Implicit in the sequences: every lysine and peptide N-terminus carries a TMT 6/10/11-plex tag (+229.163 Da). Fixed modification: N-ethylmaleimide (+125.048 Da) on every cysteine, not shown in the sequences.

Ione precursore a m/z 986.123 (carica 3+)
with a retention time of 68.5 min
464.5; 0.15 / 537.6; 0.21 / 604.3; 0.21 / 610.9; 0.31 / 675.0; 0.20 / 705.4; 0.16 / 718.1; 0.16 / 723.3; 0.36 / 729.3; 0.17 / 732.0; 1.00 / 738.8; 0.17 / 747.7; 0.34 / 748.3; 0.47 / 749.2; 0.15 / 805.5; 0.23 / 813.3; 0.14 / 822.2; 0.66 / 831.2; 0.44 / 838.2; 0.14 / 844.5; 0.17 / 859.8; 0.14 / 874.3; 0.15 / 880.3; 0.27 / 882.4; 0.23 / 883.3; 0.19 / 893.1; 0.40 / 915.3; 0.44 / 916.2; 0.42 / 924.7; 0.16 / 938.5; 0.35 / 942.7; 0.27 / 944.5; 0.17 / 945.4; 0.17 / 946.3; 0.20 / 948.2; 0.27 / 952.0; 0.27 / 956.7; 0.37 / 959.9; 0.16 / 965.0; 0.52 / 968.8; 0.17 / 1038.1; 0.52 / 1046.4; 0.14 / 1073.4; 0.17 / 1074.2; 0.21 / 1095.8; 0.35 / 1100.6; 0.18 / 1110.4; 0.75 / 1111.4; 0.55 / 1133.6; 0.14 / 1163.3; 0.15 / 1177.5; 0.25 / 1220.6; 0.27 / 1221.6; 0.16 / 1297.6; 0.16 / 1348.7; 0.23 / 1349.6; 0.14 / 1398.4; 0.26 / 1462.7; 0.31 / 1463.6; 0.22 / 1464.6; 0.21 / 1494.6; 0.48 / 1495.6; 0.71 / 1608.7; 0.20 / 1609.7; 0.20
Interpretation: HSFQDTQFQNPTWCDYCK
Probability: 99%
Mods: only the fixed ones
Molecular formula: C127[13C]8H188N30[15N]2O39S2
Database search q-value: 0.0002
From protein: PDZ domain-containing protein 8 (Pdzd8, B9EJ80)
Position in protein: 834-851
Residues whose order the peaks leave open: H1-Q4, T6-Q7, P11-T12, C17-K18
Peaks accounted for: 604.3 is y2+; 882.4 is y4+; 1110.4 is y5+; 1494.6 is y8+; 1608.7 is y9+; 942.7 is y11++; 729.3 is b4+; 844.5 is b5+; 1073.4 is b7+; 537.6 is b7++; 1220.6 is b8+; 610.9 is b8++; 1348.7 is b9+; 675.0 is b9++; 1462.7 is b10+; 732.0 is b10++; 831.2 is b12++; 1038.1 is b14++; 1095.8 is b15++; 1111.4 is y5+ iso1; 1221.6 is b8+ iso1; 1349.6 is b9+ iso1; 1463.6 is b10+ iso1; 1609.7 is y9+ iso1

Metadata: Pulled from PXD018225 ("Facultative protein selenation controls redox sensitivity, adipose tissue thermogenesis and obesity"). The analysed material came from Mus musculus. The digesting enzyme was trypsin. MS instrument: LTQ Orbitrap Velos | fragmentation: CID. The fragment scans are low resolution (about ±0.5 m/z).